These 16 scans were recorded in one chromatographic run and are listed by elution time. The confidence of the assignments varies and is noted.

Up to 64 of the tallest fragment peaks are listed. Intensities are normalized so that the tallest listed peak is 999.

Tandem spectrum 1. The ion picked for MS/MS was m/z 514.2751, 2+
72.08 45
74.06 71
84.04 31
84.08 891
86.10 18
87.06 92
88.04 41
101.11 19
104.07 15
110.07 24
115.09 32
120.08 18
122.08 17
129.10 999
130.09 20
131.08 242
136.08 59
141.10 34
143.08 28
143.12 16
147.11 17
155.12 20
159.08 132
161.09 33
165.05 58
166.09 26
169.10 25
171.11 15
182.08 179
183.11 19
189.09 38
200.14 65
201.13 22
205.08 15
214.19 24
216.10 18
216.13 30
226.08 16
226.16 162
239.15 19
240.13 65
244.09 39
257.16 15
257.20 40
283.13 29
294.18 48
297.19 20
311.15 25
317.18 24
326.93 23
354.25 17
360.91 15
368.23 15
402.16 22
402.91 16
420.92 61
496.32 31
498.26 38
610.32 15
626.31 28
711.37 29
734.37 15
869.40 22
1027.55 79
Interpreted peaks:
ion	m/z
Imm-K-NH3	84.08
p	1027.55
a1	74.06
y2	294.18
b2	189.09
a2	161.09
Imm-Q-NH3	84.04
y6	711.37
y1	166.09
b3	317.18
Imm-K	101.11
Imm-F	120.08
b7	734.37
y5	610.32
Peptide candidates:
- TSKTSTQKF: 0.70

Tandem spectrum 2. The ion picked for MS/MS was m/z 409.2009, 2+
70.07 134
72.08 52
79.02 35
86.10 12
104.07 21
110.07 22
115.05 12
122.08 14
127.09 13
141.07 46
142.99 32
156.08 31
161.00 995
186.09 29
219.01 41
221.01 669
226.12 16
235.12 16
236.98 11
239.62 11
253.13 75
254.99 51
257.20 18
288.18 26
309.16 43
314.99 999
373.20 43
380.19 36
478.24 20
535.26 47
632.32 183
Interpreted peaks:
ion	m/z
y6	632.32
Imm-P	70.07
y2	253.13
y5	535.26
y1	156.08
b3	186.09
Imm-H	110.07
y4	478.24
y2-H2O	235.12
b2	115.05
y4++	239.62
Peptide candidates:
- GGAPGPQPH: 0.98
Mods: none
Formula: C35H52N12O11
Calculated mass: 816.3879 Da
Mass error: -0.7 ppm
Order not shown by the fragments: P6-Q7

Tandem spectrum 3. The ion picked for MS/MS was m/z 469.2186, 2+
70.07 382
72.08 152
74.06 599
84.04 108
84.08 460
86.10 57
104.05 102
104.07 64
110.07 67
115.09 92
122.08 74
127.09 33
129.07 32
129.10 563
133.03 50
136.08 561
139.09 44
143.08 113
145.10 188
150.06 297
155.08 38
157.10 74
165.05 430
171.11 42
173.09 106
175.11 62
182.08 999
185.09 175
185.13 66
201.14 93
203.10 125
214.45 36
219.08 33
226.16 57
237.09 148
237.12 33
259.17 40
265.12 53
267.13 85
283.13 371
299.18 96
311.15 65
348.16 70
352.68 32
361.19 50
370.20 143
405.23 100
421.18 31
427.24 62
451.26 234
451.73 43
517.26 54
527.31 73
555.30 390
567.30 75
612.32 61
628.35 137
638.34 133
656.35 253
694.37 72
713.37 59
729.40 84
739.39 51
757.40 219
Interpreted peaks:
ion	m/z
a1	74.06
Imm-K-NH3	84.08
Imm-P	70.07
y1	150.06
a2	145.10
y2	237.09
Imm-E-H2O	84.04
b2	173.09
Imm-M	104.05
b5	517.26
b2-H2O	155.08
y2-H2O	219.08
y4	421.18
Peptide candidates:
- TAKESPSSM: 0.50

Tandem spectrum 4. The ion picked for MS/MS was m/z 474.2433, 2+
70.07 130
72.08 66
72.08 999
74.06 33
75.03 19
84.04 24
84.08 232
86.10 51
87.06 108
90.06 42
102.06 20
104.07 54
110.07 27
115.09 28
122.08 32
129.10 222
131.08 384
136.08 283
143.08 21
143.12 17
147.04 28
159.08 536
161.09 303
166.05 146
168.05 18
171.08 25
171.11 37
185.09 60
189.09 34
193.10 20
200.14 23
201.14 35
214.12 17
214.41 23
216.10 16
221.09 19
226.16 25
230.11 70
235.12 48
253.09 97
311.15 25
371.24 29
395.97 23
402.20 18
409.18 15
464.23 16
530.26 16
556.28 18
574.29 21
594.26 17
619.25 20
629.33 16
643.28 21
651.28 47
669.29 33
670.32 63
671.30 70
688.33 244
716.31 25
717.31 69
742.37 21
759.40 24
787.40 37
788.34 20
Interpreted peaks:
ion	m/z
Imm-V	72.08
b2	159.08
a2	131.08
y2	161.09
b7	688.33
Imm-K-NH3	84.08
Imm-N	87.06
b7-NH3	671.30
b7-H2O	670.32
y1	90.06
b8	787.40
internal VA	171.11
Imm-T	74.06
a8	759.40
internal AK	200.14
y2-H2O	143.08
b6	574.29
b6-H2O	556.28
b4	402.20
internal NV	214.12
internal VA-CO	143.12
internal TN	216.10
Peptide candidates:
- SAKDATNVAA: 0.95
Mods: none
Formula: C38H66N12O16
Calculated mass: 946.4720 Da
Mass error: +0.1 ppm
Order not shown by the fragments: S1-A2, K3-D4, A5-T6

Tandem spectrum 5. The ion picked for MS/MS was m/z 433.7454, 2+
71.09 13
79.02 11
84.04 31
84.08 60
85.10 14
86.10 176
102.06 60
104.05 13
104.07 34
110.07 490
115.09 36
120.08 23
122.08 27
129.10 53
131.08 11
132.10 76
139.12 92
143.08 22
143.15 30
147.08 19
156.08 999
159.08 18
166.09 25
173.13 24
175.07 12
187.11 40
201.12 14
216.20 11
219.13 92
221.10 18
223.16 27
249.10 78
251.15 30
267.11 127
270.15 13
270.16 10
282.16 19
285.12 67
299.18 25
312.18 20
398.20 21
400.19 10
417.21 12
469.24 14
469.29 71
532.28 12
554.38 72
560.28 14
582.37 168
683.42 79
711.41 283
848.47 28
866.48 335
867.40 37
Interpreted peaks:
ion	m/z
y1	156.08
Imm-H	110.07
p	866.48
b7	711.41
Imm-L/I	86.10
b6	582.37
y2-H2O	267.11
a7	683.42
a6	554.38
b5	469.29
y2	285.12
Imm-E	102.06
a2	115.09
Imm-E-H2O	84.04
b3	299.18
b2	143.08
y3	398.20
b3-NH3	282.16
y4	469.24
Peptide candidates:
- AARVAIEH: 0.95
Mods: none
Formula: C37H63N13O11
Calculated mass: 865.4770 Da
Mass error: -0.9 ppm
Order not shown by the fragments: none

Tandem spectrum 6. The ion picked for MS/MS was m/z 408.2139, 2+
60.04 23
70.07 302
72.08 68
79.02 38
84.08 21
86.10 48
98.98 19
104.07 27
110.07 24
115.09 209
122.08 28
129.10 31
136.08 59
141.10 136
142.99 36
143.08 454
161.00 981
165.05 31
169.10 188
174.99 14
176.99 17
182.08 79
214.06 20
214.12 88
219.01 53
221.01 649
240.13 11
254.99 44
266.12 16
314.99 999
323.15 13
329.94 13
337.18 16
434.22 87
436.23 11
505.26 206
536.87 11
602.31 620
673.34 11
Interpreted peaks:
ion	m/z
y6	602.31
b2	143.08
Imm-P	70.07
a2	115.09
y5	505.26
b3	214.12
y4	434.22
y7++	337.18
internal AAP	240.13
y7	673.34
Peptide candidates:
- AAAPAGRAM: 0.85
Mods: none
Formula: C33H58N12O10S
Calculated mass: 814.4120 Da
Mass error: +1.6 ppm
Order not shown by the fragments: G6-M9

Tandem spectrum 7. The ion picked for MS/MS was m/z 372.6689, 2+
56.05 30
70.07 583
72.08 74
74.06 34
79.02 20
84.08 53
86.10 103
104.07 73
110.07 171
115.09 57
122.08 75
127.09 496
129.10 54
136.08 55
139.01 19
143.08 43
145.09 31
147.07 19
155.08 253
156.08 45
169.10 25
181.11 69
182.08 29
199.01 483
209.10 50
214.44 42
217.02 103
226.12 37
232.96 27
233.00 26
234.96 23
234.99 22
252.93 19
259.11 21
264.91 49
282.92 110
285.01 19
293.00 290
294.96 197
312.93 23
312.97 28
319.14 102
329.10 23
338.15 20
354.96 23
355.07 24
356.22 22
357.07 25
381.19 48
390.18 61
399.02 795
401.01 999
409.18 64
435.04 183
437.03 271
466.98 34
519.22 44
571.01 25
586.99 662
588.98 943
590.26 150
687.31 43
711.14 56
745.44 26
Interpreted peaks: -
Peptide candidates: no peptide assigned

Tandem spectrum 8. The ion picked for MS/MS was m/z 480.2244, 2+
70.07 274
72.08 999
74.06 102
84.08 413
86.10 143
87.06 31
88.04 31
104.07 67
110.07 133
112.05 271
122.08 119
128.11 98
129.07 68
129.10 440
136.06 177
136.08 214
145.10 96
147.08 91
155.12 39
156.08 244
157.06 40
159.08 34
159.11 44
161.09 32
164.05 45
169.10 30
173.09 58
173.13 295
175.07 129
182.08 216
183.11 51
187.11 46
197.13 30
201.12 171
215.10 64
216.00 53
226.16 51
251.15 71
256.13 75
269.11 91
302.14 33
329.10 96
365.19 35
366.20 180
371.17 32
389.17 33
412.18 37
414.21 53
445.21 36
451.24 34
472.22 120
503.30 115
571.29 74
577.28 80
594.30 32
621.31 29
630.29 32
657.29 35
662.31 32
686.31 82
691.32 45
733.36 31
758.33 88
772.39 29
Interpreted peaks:
ion	m/z
Imm-V	72.08
y1	156.08
Imm-H	110.07
b2	175.07
y4	472.22
Imm-T	74.06
a2	147.08
y6	686.31
b3-H2O	256.13
y5	571.29
b2-H2O	157.06
internal SVD	302.14
b4	389.17
y3	371.17
Imm-D	88.04
Peptide candidates:
- SSVDVTSQH: 0.98
Mods: none
Formula: C38H62N12O17
Calculated mass: 958.4356 Da
Mass error: -1.4 ppm
Order not shown by the fragments: S7-Q8

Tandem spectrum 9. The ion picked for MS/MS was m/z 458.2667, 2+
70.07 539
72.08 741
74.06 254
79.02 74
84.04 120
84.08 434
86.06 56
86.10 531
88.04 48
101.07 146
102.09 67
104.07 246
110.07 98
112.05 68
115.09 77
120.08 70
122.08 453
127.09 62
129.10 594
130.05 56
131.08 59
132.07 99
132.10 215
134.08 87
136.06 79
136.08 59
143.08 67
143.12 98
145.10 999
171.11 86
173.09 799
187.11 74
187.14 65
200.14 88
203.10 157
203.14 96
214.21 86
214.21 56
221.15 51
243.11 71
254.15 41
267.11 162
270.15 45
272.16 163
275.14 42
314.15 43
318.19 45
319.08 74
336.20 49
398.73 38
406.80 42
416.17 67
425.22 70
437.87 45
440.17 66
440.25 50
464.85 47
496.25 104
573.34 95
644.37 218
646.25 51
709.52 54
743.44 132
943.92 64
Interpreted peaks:
ion	m/z
a2	145.10
b2	173.09
Imm-V	72.08
Imm-L/I	86.10
Imm-K-NH3	84.08
a1	74.06
y6	644.37
y1	132.10
b3	272.16
Imm-Q	101.07
y7	743.44
Imm-Q-NH3	84.04
internal AV-CO	143.12
y2	203.14
y5	573.34
internal AK	200.14
internal AV	171.11
internal NQ	243.11
internal NQA	314.15
b3-H2O	254.15
Peptide candidates:
- TAVAKNQAL: 0.85
Mods: none
Formula: C39H70N12O13
Calculated mass: 914.5185 Da
Mass error: +0.3 ppm
Order not shown by the fragments: T1-A2, K5-Q7

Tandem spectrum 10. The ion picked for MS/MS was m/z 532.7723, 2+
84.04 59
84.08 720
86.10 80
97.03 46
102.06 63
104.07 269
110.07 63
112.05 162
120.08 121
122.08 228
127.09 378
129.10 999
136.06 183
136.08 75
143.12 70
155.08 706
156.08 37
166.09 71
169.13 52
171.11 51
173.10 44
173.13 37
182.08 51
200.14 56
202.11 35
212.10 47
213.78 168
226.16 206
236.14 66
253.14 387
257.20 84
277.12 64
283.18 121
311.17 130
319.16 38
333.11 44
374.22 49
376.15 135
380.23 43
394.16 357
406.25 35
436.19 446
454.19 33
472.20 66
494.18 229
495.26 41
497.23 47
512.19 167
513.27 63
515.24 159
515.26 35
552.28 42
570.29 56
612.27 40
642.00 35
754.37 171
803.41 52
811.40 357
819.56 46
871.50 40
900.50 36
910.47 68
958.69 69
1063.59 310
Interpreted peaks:
ion	m/z
Imm-K-NH3	84.08
b2	155.08
a2	127.09
y9	811.40
a3	226.16
y8	754.37
b4	311.17
a4	283.18
y10	910.47
b3-H2O	236.14
y5	513.27
y6	570.29
b10	803.41
internal PPGK	380.23
b7	552.28
b6	495.26
y3	319.16
Peptide candidates:
- GPVGPSGPPGKD: 0.98
Mods: none
Formula: C46H73N13O16
Calculated mass: 1063.5298 Da
Mass error: +0.2 ppm
Order not shown by the fragments: G1-P2, P5-S6, K11-D12

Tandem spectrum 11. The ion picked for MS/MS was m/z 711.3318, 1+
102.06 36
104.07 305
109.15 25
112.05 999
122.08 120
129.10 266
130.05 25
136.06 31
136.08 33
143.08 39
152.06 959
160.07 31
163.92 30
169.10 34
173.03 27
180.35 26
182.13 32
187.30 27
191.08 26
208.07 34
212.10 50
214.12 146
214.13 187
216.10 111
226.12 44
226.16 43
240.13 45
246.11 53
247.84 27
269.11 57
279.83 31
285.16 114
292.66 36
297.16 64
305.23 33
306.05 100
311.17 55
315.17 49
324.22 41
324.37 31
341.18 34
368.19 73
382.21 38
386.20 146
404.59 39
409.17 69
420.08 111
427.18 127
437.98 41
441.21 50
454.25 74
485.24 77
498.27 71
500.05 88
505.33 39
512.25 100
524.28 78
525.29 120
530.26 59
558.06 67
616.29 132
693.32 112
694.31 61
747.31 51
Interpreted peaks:
ion	m/z
b3	214.12
b5	386.20
y4	427.18
b4	285.16
p-H2O	693.32
b7-H2O	512.25
b5-H2O	368.19
y4-H2O	409.17
p-NH3	694.31
b7	530.26
y2	269.11
b2	143.08
Imm-Y	136.08
Peptide candidates:
- AAAATGSY: 0.95
Mods: none
Formula: C30H46N8O12
Calculated mass: 710.3235 Da
Mass error: +1.4 ppm
Order not shown by the fragments: none

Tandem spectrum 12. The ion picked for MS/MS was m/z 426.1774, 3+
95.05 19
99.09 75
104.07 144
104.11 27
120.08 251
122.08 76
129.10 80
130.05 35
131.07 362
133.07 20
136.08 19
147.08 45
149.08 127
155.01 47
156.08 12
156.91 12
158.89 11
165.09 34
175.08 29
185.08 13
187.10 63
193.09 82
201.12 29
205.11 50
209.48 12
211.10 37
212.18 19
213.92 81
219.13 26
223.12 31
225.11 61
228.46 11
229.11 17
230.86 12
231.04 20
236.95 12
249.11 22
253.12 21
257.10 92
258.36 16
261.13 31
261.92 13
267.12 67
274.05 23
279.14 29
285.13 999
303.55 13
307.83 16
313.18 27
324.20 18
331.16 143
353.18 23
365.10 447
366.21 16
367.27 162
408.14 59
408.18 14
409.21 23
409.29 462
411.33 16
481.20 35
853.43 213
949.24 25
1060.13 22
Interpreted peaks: -
Peptide candidates: none found

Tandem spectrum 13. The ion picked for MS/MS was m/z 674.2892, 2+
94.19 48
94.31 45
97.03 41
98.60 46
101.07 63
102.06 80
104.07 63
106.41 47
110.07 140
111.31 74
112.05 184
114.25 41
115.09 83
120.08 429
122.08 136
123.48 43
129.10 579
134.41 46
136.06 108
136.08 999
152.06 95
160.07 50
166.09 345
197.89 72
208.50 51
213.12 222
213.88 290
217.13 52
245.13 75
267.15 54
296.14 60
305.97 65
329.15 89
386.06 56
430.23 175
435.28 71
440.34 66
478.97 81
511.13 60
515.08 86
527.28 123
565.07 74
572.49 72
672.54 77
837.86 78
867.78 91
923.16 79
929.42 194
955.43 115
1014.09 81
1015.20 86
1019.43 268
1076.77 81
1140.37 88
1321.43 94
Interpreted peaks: -
Peptide candidates: unassigned

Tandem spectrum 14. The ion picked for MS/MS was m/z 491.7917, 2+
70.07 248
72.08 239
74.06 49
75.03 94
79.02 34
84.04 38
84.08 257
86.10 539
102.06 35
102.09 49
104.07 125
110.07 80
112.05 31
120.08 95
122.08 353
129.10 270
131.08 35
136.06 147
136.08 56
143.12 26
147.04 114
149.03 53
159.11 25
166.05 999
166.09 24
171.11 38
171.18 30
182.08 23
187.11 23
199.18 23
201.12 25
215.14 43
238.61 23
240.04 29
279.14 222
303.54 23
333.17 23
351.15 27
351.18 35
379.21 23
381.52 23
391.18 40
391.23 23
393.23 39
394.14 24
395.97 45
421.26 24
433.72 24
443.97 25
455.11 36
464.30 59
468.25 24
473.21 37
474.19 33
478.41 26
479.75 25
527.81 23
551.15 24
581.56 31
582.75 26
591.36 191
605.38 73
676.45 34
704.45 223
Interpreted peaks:
ion	m/z
y1	166.05
Imm-L/I	86.10
Imm-V	72.08
b7	704.45
y2	279.14
b6	591.36
Imm-H	110.07
y2-CH4SO	215.14
internal AAHL	393.23
b2	171.11
y1-CH4SO	102.06
a7	676.45
a2	143.12
internal AHLV	421.26
b4	379.21
Peptide candidates:
- VAAHLVIIM[+15.9949]: 0.70

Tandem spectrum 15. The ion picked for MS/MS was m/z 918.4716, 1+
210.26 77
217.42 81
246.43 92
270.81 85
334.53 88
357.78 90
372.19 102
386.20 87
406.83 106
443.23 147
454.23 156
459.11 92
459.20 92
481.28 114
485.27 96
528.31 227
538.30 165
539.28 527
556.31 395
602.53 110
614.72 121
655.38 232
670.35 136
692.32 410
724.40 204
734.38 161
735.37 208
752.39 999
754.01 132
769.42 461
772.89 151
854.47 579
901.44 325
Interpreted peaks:
ion	m/z
b8-NH3	752.39
b6-NH3	539.28
b8	769.42
b6	556.31
p-NH3	901.44
a6	528.31
b6-H2O	538.30
b5	443.23
b7	670.35
internal NSGI	372.19
b4	386.20
Peptide candidates:
- LANSGINVM: 0.90
Mods: none
Formula: C38H67N11O13S
Calculated mass: 917.4641 Da
Mass error: +0.3 ppm
Order not shown by the fragments: L1-S4

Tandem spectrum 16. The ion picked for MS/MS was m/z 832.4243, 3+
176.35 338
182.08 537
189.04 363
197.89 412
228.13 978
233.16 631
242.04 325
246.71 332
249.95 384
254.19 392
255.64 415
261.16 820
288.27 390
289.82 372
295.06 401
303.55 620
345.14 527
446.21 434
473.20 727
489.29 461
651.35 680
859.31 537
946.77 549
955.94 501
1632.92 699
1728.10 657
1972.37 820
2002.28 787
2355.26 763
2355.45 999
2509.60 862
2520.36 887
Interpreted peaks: -
Peptide candidates: unidentified

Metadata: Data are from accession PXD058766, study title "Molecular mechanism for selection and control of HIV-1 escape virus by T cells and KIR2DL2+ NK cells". The study covers Homo sapiens and Human immunodeficiency virus 1. The study examines how HLA-C*12:02-restricted CD8+ T cells select an HIV-1 Pol escape mutant (PolV472A) and how KIR2DL2+ NK cells recognise cells infected with it. HLA class I immunopeptidomes were profiled from CD4.221-C*12:02 cells infected with wild-type NL4-3 or the PolV472A mutant virus, each sample split into odd and even HPLC fraction pools. The sample: strain: CD4.221-C*12:02; material: B lymphoblastoid cells; treatment: HIV-1 NL4-3 PolV472A infection; genotype: virus Pol V472A mutant; time: 3 days post infection; extract: HLA class I peptides (W6/32 immunoprecipitation); fraction: odd fraction pool. Keep in mind that nobody digested this sample with a protease before measuring it. The experiment used Q Exactive HF as its mass spectrometer.